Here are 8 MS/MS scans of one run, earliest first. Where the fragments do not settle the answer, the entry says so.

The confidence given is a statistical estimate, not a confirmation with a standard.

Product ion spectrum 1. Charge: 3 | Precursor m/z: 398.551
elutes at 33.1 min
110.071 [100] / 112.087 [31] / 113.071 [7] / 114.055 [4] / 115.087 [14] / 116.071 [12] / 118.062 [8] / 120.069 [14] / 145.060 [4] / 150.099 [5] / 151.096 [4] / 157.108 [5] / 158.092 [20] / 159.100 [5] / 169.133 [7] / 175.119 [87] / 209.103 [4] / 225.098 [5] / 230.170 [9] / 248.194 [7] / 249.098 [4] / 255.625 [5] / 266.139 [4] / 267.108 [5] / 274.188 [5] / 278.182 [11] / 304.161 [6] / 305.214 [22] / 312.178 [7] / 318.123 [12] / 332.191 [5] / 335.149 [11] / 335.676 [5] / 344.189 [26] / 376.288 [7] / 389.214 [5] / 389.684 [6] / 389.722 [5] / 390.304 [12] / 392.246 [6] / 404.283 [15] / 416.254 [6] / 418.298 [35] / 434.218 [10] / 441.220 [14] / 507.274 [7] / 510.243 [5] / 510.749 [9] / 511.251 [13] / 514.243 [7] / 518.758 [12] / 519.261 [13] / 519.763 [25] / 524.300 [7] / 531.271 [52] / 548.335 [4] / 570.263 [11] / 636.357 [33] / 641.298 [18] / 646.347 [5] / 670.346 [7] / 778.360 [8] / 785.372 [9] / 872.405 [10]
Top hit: [TMTpro]-SDRPVC[Carbamidomethyl]R - near certain
Theoretical neutral mass: 1192.6307 Da
Explained intensity: 39%
Protein match: Proline-rich protein 3 (PRR3, P79522)
Position in protein: 156-162
Assigned peaks: y1 (175.119), y2 (335.149), y3 (434.218), y4 (531.271), y4^2 (266.139), y5^2 (344.189), b1 (392.246), b2 (507.274), b3^2 (332.191), y1-H2O (157.108), y1-NH3 (158.092), y2-NH3 (318.123), y4-NH3 (514.243), y5-NH3 (670.346), y5-NH3^2 (335.676), y6-NH3 (785.372), b3-NH3 (646.347), Imm-R-NH3 (112.087), whole tag (305.214)

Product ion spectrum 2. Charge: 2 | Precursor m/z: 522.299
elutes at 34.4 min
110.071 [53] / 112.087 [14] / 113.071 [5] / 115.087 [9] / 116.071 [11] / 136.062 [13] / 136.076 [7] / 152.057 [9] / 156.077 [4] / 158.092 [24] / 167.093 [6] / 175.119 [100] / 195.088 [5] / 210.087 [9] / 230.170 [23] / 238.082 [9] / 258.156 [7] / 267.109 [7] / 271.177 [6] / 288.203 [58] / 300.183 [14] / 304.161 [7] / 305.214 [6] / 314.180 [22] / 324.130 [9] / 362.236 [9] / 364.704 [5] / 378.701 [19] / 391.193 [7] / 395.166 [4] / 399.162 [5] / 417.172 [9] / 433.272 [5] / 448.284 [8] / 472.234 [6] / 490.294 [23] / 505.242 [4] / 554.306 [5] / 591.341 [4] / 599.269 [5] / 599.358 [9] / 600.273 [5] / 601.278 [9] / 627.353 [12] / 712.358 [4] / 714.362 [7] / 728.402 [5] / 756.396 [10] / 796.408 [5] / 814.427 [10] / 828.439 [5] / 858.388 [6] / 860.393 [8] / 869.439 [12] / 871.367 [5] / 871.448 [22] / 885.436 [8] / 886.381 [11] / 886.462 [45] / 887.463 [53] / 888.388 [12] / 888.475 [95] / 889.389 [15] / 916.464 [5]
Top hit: [TMTpro]-GAGHEIR - near certain
Theoretical neutral mass: 1042.5844 Da
Explained intensity: 42%
Protein match: CYFIP-related Rac1 interactor B (CYRIB, Q9NUQ9)
Position in protein: 58-64
Assigned peaks: y1 (175.119), y2 (288.203), y4 (554.306), b1 (362.236), b2 (433.272), b3 (490.294), b4 (627.353), b4^2 (314.180), b5 (756.396), b5^2 (378.701), y1-NH3 (158.092), y2-NH3 (271.177), a4 (599.358), a5 (728.402), int GHE (324.130), int AGHE (395.166), Imm-H (110.071), Imm-R-NH3 (112.087), whole tag (305.214)

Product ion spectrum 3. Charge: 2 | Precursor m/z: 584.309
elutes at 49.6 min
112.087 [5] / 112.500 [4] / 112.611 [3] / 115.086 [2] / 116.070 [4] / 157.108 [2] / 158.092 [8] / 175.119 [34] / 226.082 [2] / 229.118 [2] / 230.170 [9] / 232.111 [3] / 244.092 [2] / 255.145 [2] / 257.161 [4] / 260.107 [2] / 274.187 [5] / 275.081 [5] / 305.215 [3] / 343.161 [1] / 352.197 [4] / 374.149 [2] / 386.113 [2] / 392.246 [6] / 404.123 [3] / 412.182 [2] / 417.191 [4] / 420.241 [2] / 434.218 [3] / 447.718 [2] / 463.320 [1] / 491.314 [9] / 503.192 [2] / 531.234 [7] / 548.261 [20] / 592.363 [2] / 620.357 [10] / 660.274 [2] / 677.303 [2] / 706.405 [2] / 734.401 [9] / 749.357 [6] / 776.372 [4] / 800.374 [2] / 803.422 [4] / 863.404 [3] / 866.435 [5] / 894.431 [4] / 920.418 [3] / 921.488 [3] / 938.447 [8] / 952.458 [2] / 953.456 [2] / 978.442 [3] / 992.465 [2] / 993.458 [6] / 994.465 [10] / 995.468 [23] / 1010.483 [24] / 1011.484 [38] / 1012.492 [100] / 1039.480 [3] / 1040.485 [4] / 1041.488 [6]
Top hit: [TMTpro]-SVENC[Carbamidomethyl]VR - near certain
Theoretical neutral mass: 1166.6038 Da
Explained intensity: 35%
Protein match: Talin-2 (TLN2, Q9Y4G6)
Position in protein: 749-755
Assigned peaks: y1 (175.119), y2 (274.187), y3 (434.218), y4 (548.261), y5 (677.303), y6 (776.372), b1 (392.246), b2 (491.314), b3 (620.357), b4 (734.401), b5 (894.431), y1-H2O (157.108), y1-NH3 (158.092), y2-NH3 (257.161), y3-NH3 (417.191), y4-NH3 (531.234), y5-NH3 (660.274), a2 (463.320), a3 (592.363), a4 (706.405), a5 (866.435), int VEN (343.161), int NC[Carbamidomethyl]V (374.149), int ENC[Carbamidomethyl]-H2O (386.113), int ENC[Carbamidomethyl] (404.123), int VENC[Carbamidomethyl] (503.192), Imm-R-NH3 (112.087), whole tag (305.215)

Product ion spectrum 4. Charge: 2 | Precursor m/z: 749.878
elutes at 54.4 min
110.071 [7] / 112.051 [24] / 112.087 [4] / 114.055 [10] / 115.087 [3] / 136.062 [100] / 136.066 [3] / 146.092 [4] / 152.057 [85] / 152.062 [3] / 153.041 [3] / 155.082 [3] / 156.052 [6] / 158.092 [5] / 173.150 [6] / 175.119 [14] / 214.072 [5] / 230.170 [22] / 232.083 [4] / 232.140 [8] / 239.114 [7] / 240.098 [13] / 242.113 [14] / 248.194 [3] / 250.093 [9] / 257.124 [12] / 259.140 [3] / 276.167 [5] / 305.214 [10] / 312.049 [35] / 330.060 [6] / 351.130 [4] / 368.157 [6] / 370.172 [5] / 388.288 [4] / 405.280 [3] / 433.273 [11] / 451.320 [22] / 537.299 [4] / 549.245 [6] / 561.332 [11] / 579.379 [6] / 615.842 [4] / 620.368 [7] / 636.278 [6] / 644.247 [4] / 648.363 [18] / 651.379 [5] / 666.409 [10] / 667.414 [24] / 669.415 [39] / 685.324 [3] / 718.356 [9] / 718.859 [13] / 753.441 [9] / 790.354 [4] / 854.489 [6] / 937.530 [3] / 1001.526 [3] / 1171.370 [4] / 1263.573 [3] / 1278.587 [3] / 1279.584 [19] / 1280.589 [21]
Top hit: [Acetyl]-AQQQM[Oxidation]TSSQK[TMTpro] - very likely
Theoretical neutral mass: 1497.7418 Da
Explained intensity: 13%
Protein match: Ubiquitin-conjugating enzyme E2 R2 (UBE2R2, Q712K3)
Position in protein: 2-11
Assigned peaks: y1 (451.320), y2 (579.379), y3 (666.409), y4 (753.441), y5 (854.489), y6 (1001.526), b1 (114.055), b2 (242.113), b3 (370.172), y6-CH4SO (937.530), whole tag (305.214)

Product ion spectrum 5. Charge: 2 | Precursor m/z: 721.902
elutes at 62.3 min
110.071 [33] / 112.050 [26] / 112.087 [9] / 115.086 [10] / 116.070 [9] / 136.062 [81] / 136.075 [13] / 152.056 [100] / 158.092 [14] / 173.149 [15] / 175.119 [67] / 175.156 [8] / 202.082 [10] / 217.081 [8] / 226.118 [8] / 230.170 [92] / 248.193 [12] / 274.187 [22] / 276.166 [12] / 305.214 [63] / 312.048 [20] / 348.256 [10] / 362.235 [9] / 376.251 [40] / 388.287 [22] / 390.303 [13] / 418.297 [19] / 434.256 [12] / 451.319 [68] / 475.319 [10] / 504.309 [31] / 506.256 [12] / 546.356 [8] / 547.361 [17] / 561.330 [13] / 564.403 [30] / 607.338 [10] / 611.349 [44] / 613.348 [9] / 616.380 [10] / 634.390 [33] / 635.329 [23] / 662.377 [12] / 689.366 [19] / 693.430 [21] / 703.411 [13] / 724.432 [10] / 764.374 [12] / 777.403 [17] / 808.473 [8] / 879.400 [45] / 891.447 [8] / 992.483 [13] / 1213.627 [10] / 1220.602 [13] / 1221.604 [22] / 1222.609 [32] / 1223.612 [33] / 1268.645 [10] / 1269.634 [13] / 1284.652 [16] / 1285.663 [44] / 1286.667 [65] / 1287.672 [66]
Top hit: [TMTpro]-GASDEDIK[TMTpro] - likely; [TMTpro]-GASDEDLK[TMTpro] - long shot
The sequence fits with Ile and with Leu.
Assigned peaks for the leading candidate: y1 (451.319), y2 (564.403), y4 (808.473), b1 (362.235), b4 (635.329), b5 (764.374), b6 (879.400), b7 (992.483), a4 (607.338), whole tag (305.214)
Probably mixed in: [TMTpro]-AQGTDNSDQSEIC[Carbamidomethyl]K[TMTpro] (3+), giving b2 (504.309), b3 (561.330), y2 (611.349), b4 (662.377), y3 (724.432), b5 (777.403), b6 (891.447)

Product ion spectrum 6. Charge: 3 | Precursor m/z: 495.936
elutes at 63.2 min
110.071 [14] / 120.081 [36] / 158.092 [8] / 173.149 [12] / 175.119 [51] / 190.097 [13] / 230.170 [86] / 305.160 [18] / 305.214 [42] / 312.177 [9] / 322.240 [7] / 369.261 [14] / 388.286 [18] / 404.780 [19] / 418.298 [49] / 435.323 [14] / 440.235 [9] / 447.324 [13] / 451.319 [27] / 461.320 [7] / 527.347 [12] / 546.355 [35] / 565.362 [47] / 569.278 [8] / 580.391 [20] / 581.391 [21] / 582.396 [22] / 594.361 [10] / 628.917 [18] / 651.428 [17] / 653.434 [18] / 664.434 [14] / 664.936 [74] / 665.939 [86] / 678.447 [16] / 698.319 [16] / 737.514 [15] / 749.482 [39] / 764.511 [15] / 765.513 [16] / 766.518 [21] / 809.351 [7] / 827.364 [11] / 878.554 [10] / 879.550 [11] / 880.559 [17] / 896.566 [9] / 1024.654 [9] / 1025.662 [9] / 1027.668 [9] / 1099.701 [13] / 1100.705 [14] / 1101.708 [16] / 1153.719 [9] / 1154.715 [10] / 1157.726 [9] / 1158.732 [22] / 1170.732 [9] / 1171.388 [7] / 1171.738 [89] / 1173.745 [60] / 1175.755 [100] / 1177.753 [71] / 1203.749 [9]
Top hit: [TMTpro]-LQLEEEQHR - very likely
Theoretical neutral mass: 1484.7908 Da
Explained intensity: 17%
Protein match: Periplakin (PPL, O60437)
Position in protein: 1464-1472
Assigned peaks: y1 (175.119), y2 (312.177), y3 (440.235), y4 (569.278), y5 (698.319), y6 (827.364), b1 (418.298), b2 (546.355), y1-NH3 (158.092), y6-H2O (809.351), Imm-H (110.071), whole tag (305.214)

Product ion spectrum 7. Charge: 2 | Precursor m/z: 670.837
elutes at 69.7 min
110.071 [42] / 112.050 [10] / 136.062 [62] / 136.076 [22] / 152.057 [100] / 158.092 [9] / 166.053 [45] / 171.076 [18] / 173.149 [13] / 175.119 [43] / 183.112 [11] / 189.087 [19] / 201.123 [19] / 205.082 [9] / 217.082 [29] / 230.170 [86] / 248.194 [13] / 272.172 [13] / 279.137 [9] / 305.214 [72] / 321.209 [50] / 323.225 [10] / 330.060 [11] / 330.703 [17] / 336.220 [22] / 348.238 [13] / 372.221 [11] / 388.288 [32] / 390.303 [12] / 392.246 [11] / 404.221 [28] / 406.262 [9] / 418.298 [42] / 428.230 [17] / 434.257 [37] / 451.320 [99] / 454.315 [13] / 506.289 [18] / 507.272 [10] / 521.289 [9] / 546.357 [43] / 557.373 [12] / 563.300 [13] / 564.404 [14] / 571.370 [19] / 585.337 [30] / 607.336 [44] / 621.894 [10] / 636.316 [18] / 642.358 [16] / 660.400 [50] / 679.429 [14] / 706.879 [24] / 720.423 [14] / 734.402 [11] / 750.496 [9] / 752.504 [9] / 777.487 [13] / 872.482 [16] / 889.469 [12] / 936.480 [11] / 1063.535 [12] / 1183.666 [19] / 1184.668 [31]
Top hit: [TMTpro]-LQNM[Oxidation]EVTDA - very likely
Theoretical neutral mass: 1339.6614 Da
Explained intensity: 16%
Protein match: Serine--tRNA ligase, cytoplasmic (SARS1, P49591)
Position in protein: 506-514
Assigned peaks: y2 (205.082), b1 (418.298), b2 (546.357), b3 (660.400), b5 (936.480), b5-CH4SO (872.482), a1 (390.303), whole tag (305.214)

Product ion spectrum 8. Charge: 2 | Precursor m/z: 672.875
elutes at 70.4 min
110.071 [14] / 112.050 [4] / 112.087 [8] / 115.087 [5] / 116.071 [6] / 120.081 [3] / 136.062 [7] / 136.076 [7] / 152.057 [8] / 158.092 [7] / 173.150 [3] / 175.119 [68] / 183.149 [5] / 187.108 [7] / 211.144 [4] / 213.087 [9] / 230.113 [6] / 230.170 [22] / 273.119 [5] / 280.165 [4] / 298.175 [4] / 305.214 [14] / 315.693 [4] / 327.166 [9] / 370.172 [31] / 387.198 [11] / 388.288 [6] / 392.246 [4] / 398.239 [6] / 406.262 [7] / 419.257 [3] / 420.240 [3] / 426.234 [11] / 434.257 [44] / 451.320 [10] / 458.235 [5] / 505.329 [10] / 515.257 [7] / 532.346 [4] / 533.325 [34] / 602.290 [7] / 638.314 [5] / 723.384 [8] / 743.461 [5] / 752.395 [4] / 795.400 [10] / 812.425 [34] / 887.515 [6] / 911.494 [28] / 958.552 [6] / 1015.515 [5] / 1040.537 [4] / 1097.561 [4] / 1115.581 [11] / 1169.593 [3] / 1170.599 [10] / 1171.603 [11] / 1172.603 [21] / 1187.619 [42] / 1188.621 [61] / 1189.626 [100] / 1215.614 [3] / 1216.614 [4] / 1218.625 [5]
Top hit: [TMTpro]-EVPLSGAPDR - near certain
Theoretical neutral mass: 1343.7370 Da
Explained intensity: 44%
Protein match: LIM domain only protein 7 (LMO7, Q8WWI1)
Position in protein: 580-589
Assigned peaks: y1 (175.119), y3 (387.198), y4 (458.235), y5 (515.257), y6 (602.290), y8 (812.425), y9 (911.494), b1 (434.257), b2 (533.325), b4 (743.461), b6 (887.515), b7 (958.552), y1-NH3 (158.092), y2-NH3 (273.119), y3-NH3 (370.172), y8-NH3 (795.400), a1 (406.262), a2 (505.329), int PLS-H2O (280.165), int PLS (298.175), int PLSGA (426.234), Imm-R-NH3 (112.087), whole tag (305.214)

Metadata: The origin of the sample is Homo sapiens. Protease for the digest: trypsin. Which instrument and fragmentation? Orbitrap Exploris 480 and HCD.